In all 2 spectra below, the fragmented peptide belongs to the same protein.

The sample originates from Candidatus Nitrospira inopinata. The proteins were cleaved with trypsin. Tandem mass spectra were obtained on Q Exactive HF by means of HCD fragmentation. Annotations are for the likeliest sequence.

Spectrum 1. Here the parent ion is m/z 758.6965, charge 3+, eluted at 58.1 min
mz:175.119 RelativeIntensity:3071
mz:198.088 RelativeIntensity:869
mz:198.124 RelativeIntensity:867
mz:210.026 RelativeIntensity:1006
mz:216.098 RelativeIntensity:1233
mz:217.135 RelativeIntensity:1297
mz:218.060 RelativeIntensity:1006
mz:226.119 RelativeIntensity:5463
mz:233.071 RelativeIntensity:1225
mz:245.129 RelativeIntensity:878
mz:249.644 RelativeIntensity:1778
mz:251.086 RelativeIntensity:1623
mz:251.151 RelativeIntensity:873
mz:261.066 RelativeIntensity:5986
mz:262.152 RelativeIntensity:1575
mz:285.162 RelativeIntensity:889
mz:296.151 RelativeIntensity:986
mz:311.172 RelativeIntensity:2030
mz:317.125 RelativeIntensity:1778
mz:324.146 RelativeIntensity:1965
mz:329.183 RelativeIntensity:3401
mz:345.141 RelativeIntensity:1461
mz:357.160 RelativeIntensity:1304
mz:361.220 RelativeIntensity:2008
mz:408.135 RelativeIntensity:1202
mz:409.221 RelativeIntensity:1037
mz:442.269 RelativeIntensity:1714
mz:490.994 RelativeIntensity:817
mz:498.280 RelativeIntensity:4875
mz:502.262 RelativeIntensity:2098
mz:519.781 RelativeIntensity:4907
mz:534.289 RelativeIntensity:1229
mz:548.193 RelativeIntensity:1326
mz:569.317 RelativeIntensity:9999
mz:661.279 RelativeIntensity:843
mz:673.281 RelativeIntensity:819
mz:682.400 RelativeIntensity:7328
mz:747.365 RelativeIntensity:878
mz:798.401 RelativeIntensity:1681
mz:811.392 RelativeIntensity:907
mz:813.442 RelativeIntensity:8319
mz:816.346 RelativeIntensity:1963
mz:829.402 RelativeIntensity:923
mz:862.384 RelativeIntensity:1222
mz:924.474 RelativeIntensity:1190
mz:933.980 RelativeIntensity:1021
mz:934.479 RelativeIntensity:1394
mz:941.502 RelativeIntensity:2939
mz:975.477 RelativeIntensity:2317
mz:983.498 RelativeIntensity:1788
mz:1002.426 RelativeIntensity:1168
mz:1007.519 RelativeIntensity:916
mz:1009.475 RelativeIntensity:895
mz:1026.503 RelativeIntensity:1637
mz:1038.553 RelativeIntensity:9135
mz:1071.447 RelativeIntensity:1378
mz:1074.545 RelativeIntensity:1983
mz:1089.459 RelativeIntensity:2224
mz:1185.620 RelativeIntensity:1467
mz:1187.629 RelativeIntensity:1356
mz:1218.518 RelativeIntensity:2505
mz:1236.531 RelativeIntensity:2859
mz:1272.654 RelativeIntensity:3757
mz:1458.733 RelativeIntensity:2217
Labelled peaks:
| m/z | ion |
|---|---|
| 175.119 | y1 |
| 198.124 | int PQ-CO |
| 217.135 | int FP-CO |
| 226.119 | int PQ |
| 233.071 | a2 |
| 245.129 | int FP |
| 249.644 | y4^2+ |
| 251.151 | int IH |
| 261.066 | b2 |
| 262.152 | y2 |
| 285.162 | y5^2+ |
| 296.151 | int HW-CO |
| 324.146 | int HW |
| 357.160 | int PQM |
| 361.220 | y3 |
| 408.135 | b3 |
| 409.221 | int GTIH |
| 498.280 | y4 |
| 519.781 | y9^2+ |
| 548.193 | b5-H2O |
| 569.317 | y5 |
| 661.279 | b6-H2O |
| 682.400 | y6 |
| 798.401 | y13^2+ |
| 813.442 | y7 |
| 816.346 | b7 |
| 924.474 | y8-NH3 |
| 933.980 | y16^2+ |
| 934.479 | y16^2+ isotope |
| 941.502 | y8 |
| 1002.426 | b8 |
| 1007.519 | y17^2+ |
| 1038.553 | y9 |
| 1071.447 | b9-H2O |
| 1089.459 | b9 |
| 1185.620 | y10 |
| 1218.518 | b10-H2O |
| 1236.531 | b10 |
| 1272.654 | y11 |
| 1458.733 | y12 |
Peptide candidates:
- (+43.01)-GC(+57.02)FGTIHWSFPQMIAHVSR (high)

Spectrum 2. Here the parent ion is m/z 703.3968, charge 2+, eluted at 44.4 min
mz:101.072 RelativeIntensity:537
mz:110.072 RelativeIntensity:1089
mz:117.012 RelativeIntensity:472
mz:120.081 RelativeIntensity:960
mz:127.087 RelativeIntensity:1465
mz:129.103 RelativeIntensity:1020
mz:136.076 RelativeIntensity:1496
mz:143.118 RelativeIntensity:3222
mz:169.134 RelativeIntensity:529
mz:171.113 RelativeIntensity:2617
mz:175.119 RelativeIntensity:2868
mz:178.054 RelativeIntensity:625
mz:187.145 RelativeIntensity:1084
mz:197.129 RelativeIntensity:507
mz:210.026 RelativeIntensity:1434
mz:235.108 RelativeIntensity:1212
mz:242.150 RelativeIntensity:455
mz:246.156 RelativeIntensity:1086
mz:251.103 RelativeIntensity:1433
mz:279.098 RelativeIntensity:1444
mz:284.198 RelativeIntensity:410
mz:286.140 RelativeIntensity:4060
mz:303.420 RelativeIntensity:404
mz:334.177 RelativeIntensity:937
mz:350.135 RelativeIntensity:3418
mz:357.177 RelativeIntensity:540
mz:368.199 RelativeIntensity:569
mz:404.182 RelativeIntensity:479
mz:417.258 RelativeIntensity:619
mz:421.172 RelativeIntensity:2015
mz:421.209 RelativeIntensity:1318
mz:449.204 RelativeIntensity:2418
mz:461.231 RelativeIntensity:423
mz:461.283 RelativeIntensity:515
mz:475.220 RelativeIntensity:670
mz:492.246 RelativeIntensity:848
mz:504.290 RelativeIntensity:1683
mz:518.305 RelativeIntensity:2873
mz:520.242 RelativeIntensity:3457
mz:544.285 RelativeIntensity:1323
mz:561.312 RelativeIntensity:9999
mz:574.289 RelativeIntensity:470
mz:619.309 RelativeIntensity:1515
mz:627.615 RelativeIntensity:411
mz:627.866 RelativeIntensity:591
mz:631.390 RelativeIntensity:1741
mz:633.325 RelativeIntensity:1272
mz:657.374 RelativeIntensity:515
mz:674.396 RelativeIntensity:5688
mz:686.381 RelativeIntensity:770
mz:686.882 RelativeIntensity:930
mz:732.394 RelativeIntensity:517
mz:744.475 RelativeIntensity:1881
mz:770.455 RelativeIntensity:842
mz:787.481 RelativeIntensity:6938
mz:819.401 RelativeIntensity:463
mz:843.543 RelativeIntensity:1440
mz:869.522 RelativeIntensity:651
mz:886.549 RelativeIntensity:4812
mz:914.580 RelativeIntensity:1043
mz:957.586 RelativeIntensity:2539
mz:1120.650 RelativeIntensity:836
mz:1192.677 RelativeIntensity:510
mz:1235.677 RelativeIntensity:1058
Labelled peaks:
| m/z | ion |
|---|---|
| 136.076 | imm. Y |
| 143.118 | a2 |
| 171.113 | b2 |
| 175.119 | y1 |
| 235.108 | int YA |
| 246.156 | y2 |
| 251.103 | int DY-CO |
| 279.098 | int DY |
| 284.198 | int AVL |
| 286.140 | b3 |
| 334.177 | int YAV |
| 350.135 | int DYA |
| 417.258 | y3 |
| 421.209 | a4 |
| 449.204 | b4 |
| 492.246 | a5 |
| 504.290 | y4 |
| 520.242 | b5 |
| 544.285 | y5-NH3 |
| 561.312 | y5 |
| 619.309 | b6 |
| 657.374 | y6-NH3 |
| 674.396 | y6 |
| 732.394 | b7 |
| 770.455 | y7-NH3 |
| 787.481 | y7 |
| 869.522 | y8-NH3 |
| 886.549 | y8 |
| 957.586 | y9 |
| 1120.650 | y10 |
| 1235.677 | y11 |
Peptide candidates:
- AVDYAVLLGSK(+43.01)AR (high)

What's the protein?
Putative Fumarylacetoacetase (NITINOP_0951, A0A0S4KU24).

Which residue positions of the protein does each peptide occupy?
AVDYAVLLGSKAR (74-86), GCFGTIHWSFPQMIAHVSR (258-276).

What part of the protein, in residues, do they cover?
32/327 residues (10%).